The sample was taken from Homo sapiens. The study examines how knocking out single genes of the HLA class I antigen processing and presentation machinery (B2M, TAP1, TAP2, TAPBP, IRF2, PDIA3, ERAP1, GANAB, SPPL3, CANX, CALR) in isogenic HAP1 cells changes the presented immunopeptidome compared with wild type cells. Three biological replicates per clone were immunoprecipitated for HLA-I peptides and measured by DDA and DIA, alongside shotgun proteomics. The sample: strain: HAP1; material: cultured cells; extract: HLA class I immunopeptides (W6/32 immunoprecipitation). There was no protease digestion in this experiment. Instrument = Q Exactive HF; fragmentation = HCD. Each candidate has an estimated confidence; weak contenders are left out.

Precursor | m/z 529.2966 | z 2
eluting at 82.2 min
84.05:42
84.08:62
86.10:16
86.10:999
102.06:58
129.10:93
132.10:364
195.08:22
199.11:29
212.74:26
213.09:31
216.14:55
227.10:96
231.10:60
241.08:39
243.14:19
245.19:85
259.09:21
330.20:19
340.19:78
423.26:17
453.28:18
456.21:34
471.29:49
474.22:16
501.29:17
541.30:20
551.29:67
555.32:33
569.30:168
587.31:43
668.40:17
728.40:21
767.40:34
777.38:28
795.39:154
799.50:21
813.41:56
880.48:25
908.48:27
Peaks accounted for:
imm(E-H2O) 84.05
imm(K-NH3) 84.08
imm(L/I) 86.10
a1 102.06
y1 132.10
a2 231.10
b2-H2O 241.08
y2 245.19
b2 259.09
LPE internal 340.19
y4-H2O 453.28
b4-H2O 456.21
y4 471.29
b4 474.22
b5-H2O 569.30
b5 587.31
b7-H2O 795.39
y7 799.50
b7 813.41
b8-H2O 908.48
Rank 1: EESKLPEIL, probability 99%
PTMs: none
Chemical formula: C47H80N10O17
Explained intensity: 46%
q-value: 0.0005
Source protein: Prolyl 3-hydroxylase OGFOD1 (OGFOD1, Q8N543)
Organism: Homo sapiens
Order taken from the database: S3-K4, P6-E7